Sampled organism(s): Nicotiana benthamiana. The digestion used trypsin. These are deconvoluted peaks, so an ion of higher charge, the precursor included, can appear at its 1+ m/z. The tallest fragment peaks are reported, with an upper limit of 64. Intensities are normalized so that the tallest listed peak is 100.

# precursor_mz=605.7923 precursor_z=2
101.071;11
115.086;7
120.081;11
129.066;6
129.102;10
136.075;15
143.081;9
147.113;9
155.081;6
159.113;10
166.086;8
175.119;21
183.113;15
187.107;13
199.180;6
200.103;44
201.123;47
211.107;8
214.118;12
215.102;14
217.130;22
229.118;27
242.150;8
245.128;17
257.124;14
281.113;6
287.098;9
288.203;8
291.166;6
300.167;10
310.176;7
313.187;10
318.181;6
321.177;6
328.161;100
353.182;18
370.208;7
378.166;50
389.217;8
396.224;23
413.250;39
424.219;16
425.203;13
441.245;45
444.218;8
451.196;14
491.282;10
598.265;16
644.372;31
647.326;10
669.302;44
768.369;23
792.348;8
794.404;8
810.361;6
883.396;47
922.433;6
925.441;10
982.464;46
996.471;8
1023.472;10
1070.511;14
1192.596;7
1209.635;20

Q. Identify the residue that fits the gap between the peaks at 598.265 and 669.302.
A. Taking the difference yields 71.037, in agreement with alanine (A), residue mass 71.037.

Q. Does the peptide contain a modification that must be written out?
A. Yes; carbamidomethylation on C8.

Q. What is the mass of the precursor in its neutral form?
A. 1209.570 Da, calculated as (m/z − 1.00728) × 2.

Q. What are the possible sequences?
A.
1. EVVDVAFC[+57.0215]GSK, probability 99%

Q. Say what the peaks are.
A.
- immonium F, 120.081
- y1-H2O, 129.102
- y1, 147.113
- a2, 201.123
- b2-H2O, 211.107
- b2, 229.118
- y3, 291.166
- b3-H2O, 310.176
- int(VAF), 318.181
- b4-H2O, 425.203
- y4, 451.196
- y5, 598.265
- y6, 669.302
- y7, 768.369
- y8, 883.396
- y9, 982.464

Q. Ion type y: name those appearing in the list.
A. y1, y3, y4, y5, y6, y7, y8 and y9.

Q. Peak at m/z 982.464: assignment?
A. Peak m/z 982.464 -> y9: the last 9 residues (VDVAFCGSK), charge 1+.